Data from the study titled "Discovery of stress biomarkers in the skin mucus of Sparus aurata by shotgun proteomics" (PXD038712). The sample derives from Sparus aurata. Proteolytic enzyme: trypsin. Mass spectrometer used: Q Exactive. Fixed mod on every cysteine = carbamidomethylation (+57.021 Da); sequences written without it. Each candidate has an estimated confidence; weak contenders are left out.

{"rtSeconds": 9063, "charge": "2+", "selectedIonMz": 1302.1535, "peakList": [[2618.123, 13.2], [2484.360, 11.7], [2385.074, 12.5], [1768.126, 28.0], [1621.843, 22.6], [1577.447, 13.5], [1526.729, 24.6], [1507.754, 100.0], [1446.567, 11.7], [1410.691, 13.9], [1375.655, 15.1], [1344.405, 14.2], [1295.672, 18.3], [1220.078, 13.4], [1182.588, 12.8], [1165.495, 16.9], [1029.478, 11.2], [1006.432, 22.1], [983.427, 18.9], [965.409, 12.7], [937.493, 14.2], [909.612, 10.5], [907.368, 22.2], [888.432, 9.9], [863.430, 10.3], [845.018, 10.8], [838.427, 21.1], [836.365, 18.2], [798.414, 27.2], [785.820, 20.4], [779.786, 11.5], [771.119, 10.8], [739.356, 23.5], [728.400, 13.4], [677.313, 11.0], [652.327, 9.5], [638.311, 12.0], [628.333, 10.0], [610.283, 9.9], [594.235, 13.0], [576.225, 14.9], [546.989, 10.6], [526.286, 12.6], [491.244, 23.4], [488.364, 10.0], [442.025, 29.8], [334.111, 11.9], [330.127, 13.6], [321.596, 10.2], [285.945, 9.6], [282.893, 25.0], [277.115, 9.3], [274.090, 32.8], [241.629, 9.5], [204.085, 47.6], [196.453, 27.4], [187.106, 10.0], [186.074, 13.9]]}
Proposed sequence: DVDYTLEFIPDISSAVVTFQSEK
Certainty: probable
Mods: none; From protein: Poly [ADP-ribose] polymerase (parp14rs1, A0A671VZ19); Organism: Sparus aurata; Observed mass: 2602.292 Da; Order not shown by the fragments: D1-D3, Y4-T5, L6-E7, S13-A15, Q20-K23
Identified fragments:
a(2) 187.106
b(3) 330.127
y(4) 491.244
b(5)-H2O 576.225
b(5) 594.235
y(5) 638.311
y(6) 739.356
b(7) 836.365
y(7) 838.427
y(8) 937.493
b(8)-H2O 965.409
b(8) 983.427
y(11) 1182.588
y(12) 1295.672
y(13) 1410.691
y(14) 1507.754